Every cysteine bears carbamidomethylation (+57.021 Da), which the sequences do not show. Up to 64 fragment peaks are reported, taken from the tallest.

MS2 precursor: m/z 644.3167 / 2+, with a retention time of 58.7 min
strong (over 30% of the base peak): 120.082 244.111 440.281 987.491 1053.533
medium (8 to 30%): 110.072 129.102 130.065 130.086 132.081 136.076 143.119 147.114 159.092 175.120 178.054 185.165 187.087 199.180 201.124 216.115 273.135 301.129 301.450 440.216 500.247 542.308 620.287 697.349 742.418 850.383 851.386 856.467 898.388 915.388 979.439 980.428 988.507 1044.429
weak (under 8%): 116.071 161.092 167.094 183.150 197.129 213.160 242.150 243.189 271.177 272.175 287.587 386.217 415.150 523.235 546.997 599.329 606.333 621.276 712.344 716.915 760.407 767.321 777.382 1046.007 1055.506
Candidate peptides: {"NWMNSLGVNPR": "near certain, 99%"}
Molecular formula: C55H86N18O16S | Theoretical neutral mass: 1286.6190 Da | Precursor mass error: -0.1 ppm | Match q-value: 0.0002 | Protein: Plastin-2 (lcp1, Q6P698) | Residues the ladder does not order: N1-W2, S5-L6, G7-V8
Peaks accounted for: 175.120 -> y1; 272.175 -> y2; 386.217 -> y3; 542.308 -> y5; 742.418 -> y7; 856.467 -> y8; 987.491 -> y9; 301.129 -> b2; 415.150 -> b3-NH3; 273.135 -> a2; 159.092 -> W immonium

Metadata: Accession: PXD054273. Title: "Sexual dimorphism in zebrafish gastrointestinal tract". The sample was prepared from Danio rerio. Recorded for this sample: material: gastrointestinal tract. The sample was digested using trypsin. Fragmentation was carried out by HCD, with Q Exactive HF as the instrument.